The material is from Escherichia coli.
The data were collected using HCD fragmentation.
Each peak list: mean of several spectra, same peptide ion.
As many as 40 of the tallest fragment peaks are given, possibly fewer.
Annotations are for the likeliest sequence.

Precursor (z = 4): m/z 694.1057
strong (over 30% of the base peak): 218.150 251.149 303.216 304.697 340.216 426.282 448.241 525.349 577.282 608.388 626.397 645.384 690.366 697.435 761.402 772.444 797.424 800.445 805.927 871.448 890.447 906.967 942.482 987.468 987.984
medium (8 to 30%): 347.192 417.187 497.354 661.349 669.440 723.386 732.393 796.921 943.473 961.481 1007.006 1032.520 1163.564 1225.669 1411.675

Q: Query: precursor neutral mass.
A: A neutral mass of 2772.394 Da follows from (m/z − 1.00728) × 4.

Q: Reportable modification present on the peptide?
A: Modifications to report: none.

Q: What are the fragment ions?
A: 218.150 [y_2 +AK], 347.192 [y_3 +E], 448.241 [y_4 +T], 577.282 [y_5 +E], 690.366 [y_6 +I], 761.402 [y_7 +A], 890.447 [y_8 +E], 961.481 [y_9 +A], 1032.520 [y_10 +A], 1163.564 [y_11 +M], 1411.675 [y_13 +TF], 426.282 [b_4], 525.349 [b_5 +V], 626.397 [b_6 +T], 697.435 [b_7 +A], 800.445 [b_8 +C], 1225.669 [b_13], 732.393 [b_15^2+ +HT], 805.927 [b_16^2+ +F], 871.448 [b_17^2+ +M], 906.967 [b_18^2+ +A], 942.482 [b_19^2+ +A], 1007.006 [b_20^2+ +E], 943.473 [y_9-18], 608.388 [b_6-18], 304.697 [b_6-18^2+], 340.216 [b_7-18^2+], 723.386 [b_15-18^2+], 796.921 [b_16-18^2+], 497.354 [a_5], 669.440 [a_7], 772.444 [a_8], 797.424 [b_16-18^2+ 13C]

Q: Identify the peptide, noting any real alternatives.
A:
#1 RVVAVTACPTGVAHTFMAAEAIETEAK (99%)

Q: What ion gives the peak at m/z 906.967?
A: The m/z 906.967 peak is b_18^2+, meaning the first 18 residues (RVVAVTACPTGVAHTFMA), charge 2+.

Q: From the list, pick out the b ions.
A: b4, b5, b6, b7, b8, b13, b15, b16, b17, b18, b19 and b20.

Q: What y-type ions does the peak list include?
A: y2, y3, y4, y5, y6, y7, y8, y9, y10, y11 and y13.